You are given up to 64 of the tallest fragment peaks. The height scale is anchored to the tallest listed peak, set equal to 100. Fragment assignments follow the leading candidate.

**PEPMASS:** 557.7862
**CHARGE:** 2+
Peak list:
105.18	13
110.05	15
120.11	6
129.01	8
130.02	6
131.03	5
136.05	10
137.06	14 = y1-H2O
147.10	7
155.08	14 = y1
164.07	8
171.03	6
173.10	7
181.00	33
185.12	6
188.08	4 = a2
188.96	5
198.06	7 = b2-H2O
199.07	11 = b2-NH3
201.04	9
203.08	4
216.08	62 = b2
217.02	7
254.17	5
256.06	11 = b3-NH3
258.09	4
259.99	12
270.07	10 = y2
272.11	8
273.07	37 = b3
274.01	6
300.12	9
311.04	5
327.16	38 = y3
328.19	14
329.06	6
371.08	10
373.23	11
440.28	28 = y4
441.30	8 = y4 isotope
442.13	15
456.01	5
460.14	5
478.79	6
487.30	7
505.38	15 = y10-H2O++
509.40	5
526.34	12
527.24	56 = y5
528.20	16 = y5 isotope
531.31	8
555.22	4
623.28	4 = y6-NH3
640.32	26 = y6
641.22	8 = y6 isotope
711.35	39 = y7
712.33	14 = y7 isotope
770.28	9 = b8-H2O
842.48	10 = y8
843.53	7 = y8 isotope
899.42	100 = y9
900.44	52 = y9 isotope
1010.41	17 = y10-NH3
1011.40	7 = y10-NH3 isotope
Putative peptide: SQGMALSLGDK(+8)
ID confidence: 99%
PTMs: a heavy SILAC label on K11
Chemical formula: C39[13C]6H79N11[15N]2O17S
Calculated monoisotopic mass: 1113.5580 Da
Intensity explained: 66%
Source protein: Coatomer subunit beta (COPB1, P53618)
Precursor neutral mass: 1113.558 Da
Order not fixed by the main ion series: S1-Q2

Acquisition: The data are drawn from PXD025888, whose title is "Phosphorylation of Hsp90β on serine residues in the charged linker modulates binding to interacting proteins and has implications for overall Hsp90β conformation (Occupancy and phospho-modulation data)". The biological material was derived from Homo sapiens. What were the spectra measured on? Orbitrap Fusion. Fragment masses are of low resolution, good to about 0.5 m/z.